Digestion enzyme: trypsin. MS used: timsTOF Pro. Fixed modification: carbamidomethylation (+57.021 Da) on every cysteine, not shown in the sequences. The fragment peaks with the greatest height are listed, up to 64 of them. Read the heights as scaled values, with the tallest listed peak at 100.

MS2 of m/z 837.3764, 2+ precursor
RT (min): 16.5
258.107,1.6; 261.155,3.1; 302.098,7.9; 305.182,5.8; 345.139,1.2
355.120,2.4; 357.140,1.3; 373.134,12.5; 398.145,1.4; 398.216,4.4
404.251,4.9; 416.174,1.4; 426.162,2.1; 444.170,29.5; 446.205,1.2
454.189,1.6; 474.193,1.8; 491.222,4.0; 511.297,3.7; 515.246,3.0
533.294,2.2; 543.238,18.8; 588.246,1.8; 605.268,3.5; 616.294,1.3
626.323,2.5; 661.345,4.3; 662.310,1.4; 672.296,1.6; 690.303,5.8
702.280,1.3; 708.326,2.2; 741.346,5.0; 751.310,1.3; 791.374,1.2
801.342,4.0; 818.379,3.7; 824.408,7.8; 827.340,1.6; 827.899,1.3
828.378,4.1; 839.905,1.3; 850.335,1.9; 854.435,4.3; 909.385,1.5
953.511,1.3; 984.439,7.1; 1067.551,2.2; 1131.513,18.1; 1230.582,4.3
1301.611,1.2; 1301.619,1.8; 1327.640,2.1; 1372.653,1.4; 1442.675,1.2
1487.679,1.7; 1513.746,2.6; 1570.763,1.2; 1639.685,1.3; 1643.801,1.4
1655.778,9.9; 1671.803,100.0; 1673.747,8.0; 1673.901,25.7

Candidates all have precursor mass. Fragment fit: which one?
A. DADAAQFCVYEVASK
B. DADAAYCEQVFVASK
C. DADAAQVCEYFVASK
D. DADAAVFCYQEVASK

The answer is D. Per candidate, the matched b and y ions number 11 for A, 9 for B, 9 for C and 17 for D.

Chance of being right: 99%
Annotation: 305.182 y3 +ASK, 404.251 y4 +V, 533.294 y5 +E, 661.345 y6 +Q, 824.408 y7 +Y, 984.439 y8 +C, 1131.513 y9 +F, 1230.582 y10 +V, 1301.619 y11 +A, 1372.653 y12 +A, 1487.679 y13 +D, 302.098 b3 +DAD, 373.134 b4 +A, 444.170 b5 +A, 543.238 b6 +V, 690.303 b7 +F, 850.335 b8 +C, 355.120 b4-18, 426.162 b5-18, 672.296 b7-18, 345.139 a4, 416.174 a5, 515.246 a6, 662.310 a7, 828.378 prec-18^2, 1673.747 prec, 258.107 ADA internal
Probably co-isolated: TGANFNNVLDDIHNK, charge 2, m/z 836.41; its peaks: 261.155 y2, 398.216 y3, 491.222 b5, 511.297 y4, 605.268 b6, 626.323 y5, 741.346 y6, 818.379 b8, 854.435 y7, 1067.551 y9, 1570.763 y14